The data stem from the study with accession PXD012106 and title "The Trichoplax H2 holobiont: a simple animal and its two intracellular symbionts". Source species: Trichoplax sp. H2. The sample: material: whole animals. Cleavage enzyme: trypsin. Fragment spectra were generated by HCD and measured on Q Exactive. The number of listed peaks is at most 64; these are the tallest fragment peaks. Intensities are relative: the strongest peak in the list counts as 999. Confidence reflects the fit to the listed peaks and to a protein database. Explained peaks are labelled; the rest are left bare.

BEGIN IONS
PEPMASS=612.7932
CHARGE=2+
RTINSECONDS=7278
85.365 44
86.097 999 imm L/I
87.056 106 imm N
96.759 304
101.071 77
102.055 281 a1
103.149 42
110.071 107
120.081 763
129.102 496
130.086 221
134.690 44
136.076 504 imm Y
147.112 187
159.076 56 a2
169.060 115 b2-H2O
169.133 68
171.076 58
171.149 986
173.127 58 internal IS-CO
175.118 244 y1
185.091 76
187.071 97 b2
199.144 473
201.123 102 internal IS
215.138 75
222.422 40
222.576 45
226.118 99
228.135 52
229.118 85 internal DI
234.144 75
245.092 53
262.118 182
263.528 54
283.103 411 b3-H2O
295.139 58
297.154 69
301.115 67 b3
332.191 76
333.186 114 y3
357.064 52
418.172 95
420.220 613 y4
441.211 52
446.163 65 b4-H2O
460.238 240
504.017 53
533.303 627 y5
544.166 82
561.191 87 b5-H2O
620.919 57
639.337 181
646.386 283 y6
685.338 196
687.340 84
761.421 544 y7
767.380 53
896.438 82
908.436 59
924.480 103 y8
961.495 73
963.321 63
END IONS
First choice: EGNYDIISGTR
Probability correct: 0.90
Other possibilities: nothing close
Mods: none
Matched intensity: 47%
Measured neutral mass: 1223.572 Da